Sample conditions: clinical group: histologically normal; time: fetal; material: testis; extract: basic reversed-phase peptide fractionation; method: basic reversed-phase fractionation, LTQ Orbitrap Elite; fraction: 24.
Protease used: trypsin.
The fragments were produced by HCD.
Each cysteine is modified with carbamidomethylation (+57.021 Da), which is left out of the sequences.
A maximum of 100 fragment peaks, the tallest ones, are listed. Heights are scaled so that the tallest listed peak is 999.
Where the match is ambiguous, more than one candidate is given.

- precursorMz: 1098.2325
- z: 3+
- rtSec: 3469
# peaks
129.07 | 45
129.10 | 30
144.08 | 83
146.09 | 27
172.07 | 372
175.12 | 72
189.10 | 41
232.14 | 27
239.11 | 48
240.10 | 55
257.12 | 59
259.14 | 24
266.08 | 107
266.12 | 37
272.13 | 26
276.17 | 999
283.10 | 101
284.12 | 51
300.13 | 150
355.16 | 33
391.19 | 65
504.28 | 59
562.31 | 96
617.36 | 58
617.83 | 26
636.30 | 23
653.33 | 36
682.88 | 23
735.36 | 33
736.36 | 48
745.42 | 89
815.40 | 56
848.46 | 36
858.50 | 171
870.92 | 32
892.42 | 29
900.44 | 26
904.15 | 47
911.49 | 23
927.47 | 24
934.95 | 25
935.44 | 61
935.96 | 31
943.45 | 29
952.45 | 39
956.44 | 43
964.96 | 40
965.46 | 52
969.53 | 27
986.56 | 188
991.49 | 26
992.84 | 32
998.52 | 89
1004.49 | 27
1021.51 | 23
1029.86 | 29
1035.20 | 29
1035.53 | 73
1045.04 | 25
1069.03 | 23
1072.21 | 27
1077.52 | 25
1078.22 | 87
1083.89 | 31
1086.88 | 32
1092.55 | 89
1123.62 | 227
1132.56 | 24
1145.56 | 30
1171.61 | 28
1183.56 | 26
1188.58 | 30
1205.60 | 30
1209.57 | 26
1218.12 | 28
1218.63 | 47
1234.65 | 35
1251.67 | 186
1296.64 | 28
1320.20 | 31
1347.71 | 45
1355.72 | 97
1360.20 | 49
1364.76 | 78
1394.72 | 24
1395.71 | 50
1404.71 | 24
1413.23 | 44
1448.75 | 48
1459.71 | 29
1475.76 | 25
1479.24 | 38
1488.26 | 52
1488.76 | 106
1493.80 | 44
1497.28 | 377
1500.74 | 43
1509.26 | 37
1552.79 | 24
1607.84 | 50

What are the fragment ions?
- y1 +R, 175.12
- y2 +T, 276.17
- y3 +D, 391.19
- y4 +L, 504.28
- y5 +L, 617.36
- y6 +Q, 745.42
- y7 +L, 858.50
- y8 +Q, 986.56
- y9 +H, 1123.62
- y9^2+, 562.31
- y10 +Q, 1251.67
- y11 +I, 1364.76
- y11^2+, 682.88
- y12 +E, 1493.80
- y13 +N, 1607.84
- y15^2+ +TL, 911.49
- y23^2+, 1320.20
- y24^2+ +A, 1355.72
- y25^2+ +D, 1413.23
- y26^2+ +A, 1448.75
- y27^2+ +P, 1497.28
- y27^3+, 998.52
- b1 +(carb)-Q, 172.07
- b2 +Q, 300.13
- b9, 952.45
- b12 +PGV, 1205.60
- b17^2+, 900.44
- b18^2+ +E, 964.96
- b19^2+ +I, 1021.51
- b27^2+, 1509.26
- y2-NH3, 259.14
- y8-NH3, 969.53
- y10-NH3, 1234.65
- y10-NH3^2+, 617.83
- y17-H2O^2+, 1035.53
- y25-NH3^2+, 1404.71
- y27-H2O^2+, 1488.26
- y27-NH3^2+, 1488.76
- y28-NH3^2+, 1552.79
- b2-NH3, 283.10
- b9-NH3, 935.44
- b12-NH3, 1188.58
- b18-NH3^2+, 956.44
- b21-NH3^2+, 1145.56
- b22-NH3^2+, 1209.57
- b27-NH3^2+, 1500.74
- a1, 144.08
- a2, 272.13
- prec-NH3^3+, 1092.55
- internal-QH, 266.12
- internal-PAD, 284.12
- internal-PADA, 355.16
- b18^2+ M+1, 965.46

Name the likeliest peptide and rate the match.
(carb)-QQPADAAARPGVHETLNEIQHQLQLLDTR (99%)